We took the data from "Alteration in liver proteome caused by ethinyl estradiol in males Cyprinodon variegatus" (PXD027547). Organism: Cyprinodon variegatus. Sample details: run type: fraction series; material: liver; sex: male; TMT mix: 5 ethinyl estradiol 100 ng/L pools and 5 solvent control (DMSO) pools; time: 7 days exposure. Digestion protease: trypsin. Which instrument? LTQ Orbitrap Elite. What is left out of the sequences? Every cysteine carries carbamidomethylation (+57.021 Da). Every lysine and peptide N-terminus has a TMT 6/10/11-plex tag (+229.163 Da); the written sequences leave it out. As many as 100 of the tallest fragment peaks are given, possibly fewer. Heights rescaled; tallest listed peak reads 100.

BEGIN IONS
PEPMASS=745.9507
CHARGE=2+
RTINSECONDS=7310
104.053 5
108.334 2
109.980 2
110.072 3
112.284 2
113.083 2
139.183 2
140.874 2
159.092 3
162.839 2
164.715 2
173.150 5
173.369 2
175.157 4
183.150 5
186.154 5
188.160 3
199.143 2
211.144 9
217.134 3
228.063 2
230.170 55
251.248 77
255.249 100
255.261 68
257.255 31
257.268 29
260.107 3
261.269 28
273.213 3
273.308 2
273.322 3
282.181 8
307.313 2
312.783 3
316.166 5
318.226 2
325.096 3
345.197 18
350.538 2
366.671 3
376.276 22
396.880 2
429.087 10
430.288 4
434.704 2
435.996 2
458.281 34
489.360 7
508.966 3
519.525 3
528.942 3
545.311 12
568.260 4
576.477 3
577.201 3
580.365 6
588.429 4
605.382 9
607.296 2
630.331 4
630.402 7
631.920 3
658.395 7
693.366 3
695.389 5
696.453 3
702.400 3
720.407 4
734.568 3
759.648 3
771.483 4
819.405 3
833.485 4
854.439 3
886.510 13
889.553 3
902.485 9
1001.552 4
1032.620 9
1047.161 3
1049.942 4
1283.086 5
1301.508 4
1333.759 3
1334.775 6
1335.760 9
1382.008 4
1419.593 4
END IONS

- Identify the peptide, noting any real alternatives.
  DLSLLDTQK - good

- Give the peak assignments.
  230.170 intact tag | 458.281 b2 | 376.276 y1 | 345.197 b1 | 886.510 b6 | 545.311 b3 | 605.382 y3 | 658.395 b4 | 630.402 a4 | 833.485 y5 | 430.288 a2 | 771.483 b5 | 720.407 y4 | 702.400 y4-H2O

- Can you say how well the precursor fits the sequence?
  Error +7.4 ppm vs. calculated m/z 745.9452.

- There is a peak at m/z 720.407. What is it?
  The peak at m/z 720.407 comes from y4, that is, the last 4 residues (DTQK), charge 1+.

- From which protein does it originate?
  Angiotensinogen (A0A3Q2EFZ1), residues 81 to 89.

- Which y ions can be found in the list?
  y1, y3, y4 and y5.